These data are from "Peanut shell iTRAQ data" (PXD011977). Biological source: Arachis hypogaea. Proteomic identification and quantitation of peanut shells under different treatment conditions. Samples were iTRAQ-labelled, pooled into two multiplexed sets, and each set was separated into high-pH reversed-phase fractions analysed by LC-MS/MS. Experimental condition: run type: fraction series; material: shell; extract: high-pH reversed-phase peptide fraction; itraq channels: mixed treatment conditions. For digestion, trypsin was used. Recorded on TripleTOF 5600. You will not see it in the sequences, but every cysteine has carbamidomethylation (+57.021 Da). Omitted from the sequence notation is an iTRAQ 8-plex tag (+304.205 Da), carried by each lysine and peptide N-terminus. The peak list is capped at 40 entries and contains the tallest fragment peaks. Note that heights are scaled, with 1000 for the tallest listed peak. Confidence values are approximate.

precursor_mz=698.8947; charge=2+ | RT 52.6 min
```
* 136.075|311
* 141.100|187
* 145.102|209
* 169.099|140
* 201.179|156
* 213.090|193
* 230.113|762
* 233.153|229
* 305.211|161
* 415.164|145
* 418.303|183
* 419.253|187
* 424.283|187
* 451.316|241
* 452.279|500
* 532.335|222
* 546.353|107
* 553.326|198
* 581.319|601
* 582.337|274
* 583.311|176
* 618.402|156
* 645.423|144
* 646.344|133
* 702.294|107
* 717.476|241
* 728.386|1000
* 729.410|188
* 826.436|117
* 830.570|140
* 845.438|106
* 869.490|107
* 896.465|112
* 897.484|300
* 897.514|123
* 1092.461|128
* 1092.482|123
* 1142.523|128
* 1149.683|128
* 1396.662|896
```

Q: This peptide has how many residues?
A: The peptide has 10 residues.

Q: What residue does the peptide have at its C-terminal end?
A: Asparagine, N.

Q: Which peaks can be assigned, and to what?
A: 230.11 y2 +PN; 418.30 b1 +I; 618.40 b3 +LS; 717.48 b4 +V; 830.57 b5 +I; 213.09 y2-NH3; 1149.68 b8-H2O; 136.08 imm. Y; 305.21 tag ion

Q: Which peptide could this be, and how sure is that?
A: ILSVISSYPN
Estimated confidence: 0.99

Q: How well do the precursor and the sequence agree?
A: Theoretical m/z = 698.9031, thus error = -12.0 ppm.

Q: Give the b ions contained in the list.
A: b1, b3, b4 and b5.